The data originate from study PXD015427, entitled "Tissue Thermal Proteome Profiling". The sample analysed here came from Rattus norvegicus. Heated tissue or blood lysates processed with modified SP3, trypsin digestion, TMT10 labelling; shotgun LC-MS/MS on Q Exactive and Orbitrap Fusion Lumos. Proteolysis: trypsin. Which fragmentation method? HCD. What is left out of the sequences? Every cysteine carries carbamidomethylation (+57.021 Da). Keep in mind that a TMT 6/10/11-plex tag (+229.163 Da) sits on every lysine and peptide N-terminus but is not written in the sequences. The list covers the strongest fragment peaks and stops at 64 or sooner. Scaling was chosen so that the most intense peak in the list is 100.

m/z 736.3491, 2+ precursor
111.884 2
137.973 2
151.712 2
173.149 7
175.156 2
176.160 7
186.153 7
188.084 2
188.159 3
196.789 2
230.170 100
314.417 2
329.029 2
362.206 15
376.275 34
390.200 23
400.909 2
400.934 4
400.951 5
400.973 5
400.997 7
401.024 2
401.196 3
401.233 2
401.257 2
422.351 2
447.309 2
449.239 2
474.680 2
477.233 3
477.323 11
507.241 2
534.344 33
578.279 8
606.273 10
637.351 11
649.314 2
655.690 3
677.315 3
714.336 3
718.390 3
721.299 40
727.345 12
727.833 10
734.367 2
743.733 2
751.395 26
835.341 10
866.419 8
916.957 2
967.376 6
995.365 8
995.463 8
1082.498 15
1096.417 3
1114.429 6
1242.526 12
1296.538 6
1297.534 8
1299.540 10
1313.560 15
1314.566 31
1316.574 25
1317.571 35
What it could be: {"CSEDNCTK": 0.99}
Formula: C52[13C]8H100N14[15N]2O22S2
Calculated monoisotopic mass: 1470.6849 Da
Precursor mass error: -0.8 ppm
Explained intensity: 57%
Bonds covered: 7 of 7
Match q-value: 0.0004
Measured neutral mass: 1470.684 Da
Residues the ladder does not order: none
Ion assignments:
y1+ 376.275
y2+ 477.323
y3+ 637.351
y4+ 751.395
y5+ 866.419
y6+ 995.463
y7+ 1082.498
b1+ 390.200
b2+ 477.233
b3+ 606.273
b4+ 721.299
b5+ 835.341
b6+ 995.365
b7+ 1096.417
y4-NH3+ 734.367
a1+ 362.206
a2+ 449.239
a3+ 578.279
a6+ 967.376
p-H2O++ 727.345
p-NH3++ 727.833
whole tag 230.170